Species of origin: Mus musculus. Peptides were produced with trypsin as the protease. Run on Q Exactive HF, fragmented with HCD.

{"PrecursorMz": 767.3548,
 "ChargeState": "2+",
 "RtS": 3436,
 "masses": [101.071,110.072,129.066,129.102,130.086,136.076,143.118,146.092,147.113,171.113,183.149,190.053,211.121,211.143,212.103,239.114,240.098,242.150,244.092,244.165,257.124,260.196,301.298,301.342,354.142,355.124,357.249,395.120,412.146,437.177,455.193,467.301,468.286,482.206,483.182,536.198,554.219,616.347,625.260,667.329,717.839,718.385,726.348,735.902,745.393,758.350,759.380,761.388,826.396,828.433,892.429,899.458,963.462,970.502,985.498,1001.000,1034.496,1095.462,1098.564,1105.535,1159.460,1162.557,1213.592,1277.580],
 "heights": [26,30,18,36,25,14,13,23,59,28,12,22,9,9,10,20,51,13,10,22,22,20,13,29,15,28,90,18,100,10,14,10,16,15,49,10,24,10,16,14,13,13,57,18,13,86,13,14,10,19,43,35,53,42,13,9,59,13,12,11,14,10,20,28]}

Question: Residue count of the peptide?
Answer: The peptide has 14 residues.

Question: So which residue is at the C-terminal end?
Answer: Lysine, written K.

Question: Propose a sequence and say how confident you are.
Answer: QQDGAAAM(ox)EMQPLK
Estimated probability: 95%
Alternative assignments: nothing close

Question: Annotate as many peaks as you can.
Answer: 101.071 = a1+ | 129.066 = internal-GA | 129.102 = y1-H2O+ | 130.086 = y1-NH3+ | 147.113 = y1+ | 183.149 = internal-PL-CO | 211.143 = internal-PL | 239.114 = b2-H2O+ | 240.098 = b2-NH3+ | 244.092 = internal-QD | 257.124 = b2+ | 260.196 = y2+ | 354.142 = b3-H2O+ | 355.124 = b3-NH3+ | 357.249 = y3+ | 412.146 = b4-NH3+ | 483.182 = b5-NH3+ | 554.219 = b6-NH3+ | 616.347 = y5+ | 625.260 = b7-NH3+ | 745.393 = y6+ | 758.350 = precursor-H2O++ | 892.429 = y7+ | 899.458 = y8-CH4SO+ | 963.462 = y8+ | 970.502 = y9-CH4SO+ | 1034.496 = y9+ | 1098.564 = y11-CH4SO+ | 1105.535 = y10+ | 1162.557 = y11+ | 1213.592 = y12-CH4SO+ | 1277.580 = y12+

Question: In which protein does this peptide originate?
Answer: Plasma membrane calcium-transporting ATPase 2 (Atp2b2, Q9R0K7), residues 305 to 318.

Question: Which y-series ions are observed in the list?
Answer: y1, y2, y3, y5, y6, y7, y8, y9, y10, y11 and y12.